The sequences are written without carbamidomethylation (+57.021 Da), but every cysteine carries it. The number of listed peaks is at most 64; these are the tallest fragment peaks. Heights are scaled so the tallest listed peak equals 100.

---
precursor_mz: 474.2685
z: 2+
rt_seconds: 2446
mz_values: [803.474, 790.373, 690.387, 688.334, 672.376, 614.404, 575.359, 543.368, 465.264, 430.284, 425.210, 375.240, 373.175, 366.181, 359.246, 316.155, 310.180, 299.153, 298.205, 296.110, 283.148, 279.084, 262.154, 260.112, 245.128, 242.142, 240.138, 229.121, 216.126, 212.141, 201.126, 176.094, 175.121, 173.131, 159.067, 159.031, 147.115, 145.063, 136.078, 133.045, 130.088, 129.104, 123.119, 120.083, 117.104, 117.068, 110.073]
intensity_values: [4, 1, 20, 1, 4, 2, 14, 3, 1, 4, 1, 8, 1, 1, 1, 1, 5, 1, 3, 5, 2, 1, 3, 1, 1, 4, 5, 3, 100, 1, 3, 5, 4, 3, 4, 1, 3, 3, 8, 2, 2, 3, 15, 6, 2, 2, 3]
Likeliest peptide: GSLDTVLSR [almost certain]
Modified residues: none
Molecular formula: C39H70N12O15
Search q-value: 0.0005
Measured neutral mass: 946.522 Da
Matched peaks:
| m/z | ion |
|---|---|
| 175.12 | y1 |
| 262.15 | y2 |
| 375.24 | y3 |
| 575.36 | y5 |
| 690.39 | y6 |
| 803.47 | y7 |
| 145.06 | b2 |
| 373.18 | b4 |
| 245.13 | y2-17 |
| 672.38 | y6-18 |
| 240.14 | b3-18 |
| 117.07 | a2 |
| 465.26 | prec-18^2+ |
| 316.16 | internal SLD |

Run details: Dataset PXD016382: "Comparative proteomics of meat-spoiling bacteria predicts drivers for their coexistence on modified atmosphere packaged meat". Experimental condition: material: bacterial cells; medium: meat simulation medium; time: exponential growth phase. Proteins were subjected to digestion with trypsin. Acquisition: HCD on Q Exactive HF-X.